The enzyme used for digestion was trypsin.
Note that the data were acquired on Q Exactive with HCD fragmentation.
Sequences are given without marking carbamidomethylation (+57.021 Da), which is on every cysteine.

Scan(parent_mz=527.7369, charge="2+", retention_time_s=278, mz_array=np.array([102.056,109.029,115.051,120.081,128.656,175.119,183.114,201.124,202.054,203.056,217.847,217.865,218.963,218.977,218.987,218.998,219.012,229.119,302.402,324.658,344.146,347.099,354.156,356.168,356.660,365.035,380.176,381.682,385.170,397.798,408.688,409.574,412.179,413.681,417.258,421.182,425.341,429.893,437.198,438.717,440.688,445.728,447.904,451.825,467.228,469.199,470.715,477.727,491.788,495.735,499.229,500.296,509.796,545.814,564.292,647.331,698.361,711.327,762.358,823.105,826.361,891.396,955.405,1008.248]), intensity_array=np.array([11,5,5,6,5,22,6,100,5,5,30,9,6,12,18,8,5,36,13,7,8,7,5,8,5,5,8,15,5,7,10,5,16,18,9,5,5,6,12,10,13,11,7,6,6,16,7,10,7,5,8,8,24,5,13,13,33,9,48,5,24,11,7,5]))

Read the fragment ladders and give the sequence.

Converting the precursor at m/z 527.7369 (2+) to neutral mass gives 1053.459 Da.

Beginning at water plus a proton (19.018), read the y ions from the C-terminus:
y1 175.119: +156.101 = R
y(n) 417.258: +242.139 = a gap, perhaps E + L/I, or K + N
y(n) 564.292: +147.034 = M(+15.99)
y(n) 711.327: +147.035 = M(+15.99)
y(n) 826.361: +115.034 = D
y(n) 955.405: +129.044 = E
From the final y ion to the full peptide (MH+): 99.06 = V

b series, N-terminal end first, starting from the mass of a proton (1.007):
b2 229.119: +228.112 = a gap, perhaps D + L/I, or E + V, or M + P
b3 344.146: +115.027 = D

What the steps support is VEDM(+15.99)M(+15.99)(242.139 Da)R; they leave the rest open.

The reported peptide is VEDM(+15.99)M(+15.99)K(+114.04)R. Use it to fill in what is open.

The gap of 242.139 is K(+114.04), calculated 242.138.
The peptide's calculated mass is 1053.458 Da.

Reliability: very strong, 99%
Annotated peaks:
y1	175.119
y2	417.258
y3	564.292
y4	711.327
y4²⁺	356.168
y5	826.361
y5²⁺	413.681
y6	955.405
b2	229.119
b3	344.146
y3-CH4SO	500.296
y4-CH4SO	647.331
y5-CH4SO	762.358
y5-CH4SO²⁺	381.682
y6-CH4SO	891.396
y6-H2O²⁺	469.199
a2	201.124
parent-CH4SO²⁺	495.735
E immonium	102.056